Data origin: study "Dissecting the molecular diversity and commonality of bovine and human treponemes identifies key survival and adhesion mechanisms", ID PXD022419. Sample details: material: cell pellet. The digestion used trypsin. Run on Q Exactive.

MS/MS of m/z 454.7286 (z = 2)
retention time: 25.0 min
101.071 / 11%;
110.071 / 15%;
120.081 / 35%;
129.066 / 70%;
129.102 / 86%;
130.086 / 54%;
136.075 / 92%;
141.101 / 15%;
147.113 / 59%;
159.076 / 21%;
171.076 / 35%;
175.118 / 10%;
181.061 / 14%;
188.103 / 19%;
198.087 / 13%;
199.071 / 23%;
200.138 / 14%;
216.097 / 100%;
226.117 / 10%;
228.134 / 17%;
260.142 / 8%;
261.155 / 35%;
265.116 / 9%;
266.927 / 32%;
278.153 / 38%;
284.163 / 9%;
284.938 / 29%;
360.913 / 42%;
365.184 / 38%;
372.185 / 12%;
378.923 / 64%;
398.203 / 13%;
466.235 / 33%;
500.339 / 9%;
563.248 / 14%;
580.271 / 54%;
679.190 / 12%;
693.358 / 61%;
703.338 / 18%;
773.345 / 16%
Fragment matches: b2 at 216.097, y1-H2O at 129.102, y6 at 693.358, y1 at 147.113, y1-NH3 at 130.086, y5 at 580.271, y3 at 365.184, y2 at 278.153, y4 at 466.235, b2-NH3 at 199.071, a2 at 188.103, internal-NI at 228.134, y5-NH3 at 563.248, internal-NI-CO at 200.138, b2-H2O at 198.087, y2-H2O at 260.142
ID: TNINTSMK - confident
PTMs: none
Calculated mass: 907.4433 Da
Intensity explained: 50%
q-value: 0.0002
Residues the ladder does not order: T1-N2